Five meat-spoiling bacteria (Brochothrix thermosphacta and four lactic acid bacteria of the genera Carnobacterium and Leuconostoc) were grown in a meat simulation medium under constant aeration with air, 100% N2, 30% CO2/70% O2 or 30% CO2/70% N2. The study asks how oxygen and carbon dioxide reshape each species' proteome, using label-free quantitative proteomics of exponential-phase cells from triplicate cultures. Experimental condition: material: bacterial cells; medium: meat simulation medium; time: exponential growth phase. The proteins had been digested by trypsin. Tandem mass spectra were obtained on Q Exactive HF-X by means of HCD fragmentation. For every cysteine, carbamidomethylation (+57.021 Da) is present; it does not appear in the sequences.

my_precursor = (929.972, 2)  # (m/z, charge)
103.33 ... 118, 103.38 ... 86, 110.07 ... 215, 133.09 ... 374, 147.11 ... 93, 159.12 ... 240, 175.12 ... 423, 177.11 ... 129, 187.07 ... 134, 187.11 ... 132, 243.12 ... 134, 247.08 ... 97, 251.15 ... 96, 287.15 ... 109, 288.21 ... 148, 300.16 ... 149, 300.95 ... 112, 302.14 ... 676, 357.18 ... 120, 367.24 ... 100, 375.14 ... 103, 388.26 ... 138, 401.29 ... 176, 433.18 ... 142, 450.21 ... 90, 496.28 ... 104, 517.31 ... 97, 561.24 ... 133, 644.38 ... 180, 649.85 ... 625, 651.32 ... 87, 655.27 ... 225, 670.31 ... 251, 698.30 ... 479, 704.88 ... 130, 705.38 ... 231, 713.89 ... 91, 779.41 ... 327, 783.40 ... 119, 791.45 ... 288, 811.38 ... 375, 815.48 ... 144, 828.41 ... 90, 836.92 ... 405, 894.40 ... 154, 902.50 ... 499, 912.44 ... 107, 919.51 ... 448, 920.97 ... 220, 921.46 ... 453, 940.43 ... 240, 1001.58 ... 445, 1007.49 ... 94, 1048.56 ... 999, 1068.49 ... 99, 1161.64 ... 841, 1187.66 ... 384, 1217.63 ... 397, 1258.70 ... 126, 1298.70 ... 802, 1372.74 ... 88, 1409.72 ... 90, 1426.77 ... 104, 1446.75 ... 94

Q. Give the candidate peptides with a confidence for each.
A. SVDMQHLEQFNELLR (near certain)

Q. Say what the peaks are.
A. 110.07 Imm-H; 159.12 a2; 175.12 y1; 187.11 b2; 247.08 int(DM); 251.15 int(HL); 288.21 y2; 302.14 b3; 357.18 int(NEL); 375.14 int(DMQ); 401.29 y3; 433.18 b4; 561.24 b5; 644.38 y5; 649.85 y10++; 670.31 a6; 698.30 b6; 704.88 y11-H2O++; 705.38 y11-NH3++; 713.89 y11++; 779.41 y12++; 783.40 a7; 791.45 y6; 811.38 b7; 828.41 y13-NH3++; 836.92 y13++; 919.51 y7; 920.97 parent-H2O++; 921.46 parent-NH3++; 940.43 b8; 1048.56 y8; 1068.49 b9; 1161.64 y9; 1298.70 y10; 1426.77 y11
Probable co-eluting peptide: EAGETNAWVSGQIEGALK [z=2] - 147.11 y1; 388.26 y4; 517.31 y5; 815.48 y8; 902.50 y9; 1001.58 y10; 1187.66 y11; 1258.70 y12; 1372.74 y13